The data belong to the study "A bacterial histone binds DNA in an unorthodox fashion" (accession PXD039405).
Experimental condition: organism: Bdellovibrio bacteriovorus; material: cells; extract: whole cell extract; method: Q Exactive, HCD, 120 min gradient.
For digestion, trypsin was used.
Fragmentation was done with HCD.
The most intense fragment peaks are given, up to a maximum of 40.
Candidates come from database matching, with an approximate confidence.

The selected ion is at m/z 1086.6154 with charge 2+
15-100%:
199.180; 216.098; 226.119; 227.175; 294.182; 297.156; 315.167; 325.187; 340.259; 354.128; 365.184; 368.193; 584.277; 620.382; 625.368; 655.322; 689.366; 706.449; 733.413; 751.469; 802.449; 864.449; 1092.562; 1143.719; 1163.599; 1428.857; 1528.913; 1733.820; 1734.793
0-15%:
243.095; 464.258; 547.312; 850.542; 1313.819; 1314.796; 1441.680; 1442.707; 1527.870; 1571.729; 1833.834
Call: QSVATGTVDGIPVQLSLLVFK
Confidence: very likely
Chemical formula: C99H166N24O30; Intensity explained: 27%; Source protein: Lipoprotein (Bd3410, Q6MHX4); Taxon: Bdellovibrio bacteriovorus; Order not fixed by the main ion series: Q1-S2, A4-V8, G10-I11, P12-L15, S16-V19, F20-K21
Fragment assignments: 216.10 [b_2], 294.18 [y_2], 297.16 [b_3-H2O], 315.17 [b_3], 325.19 [internal PVQ], 368.19 [b_4-H2O], 706.45 [y_6], 1143.72 [y_10], 1313.82 [y_12], 1428.86 [y_13]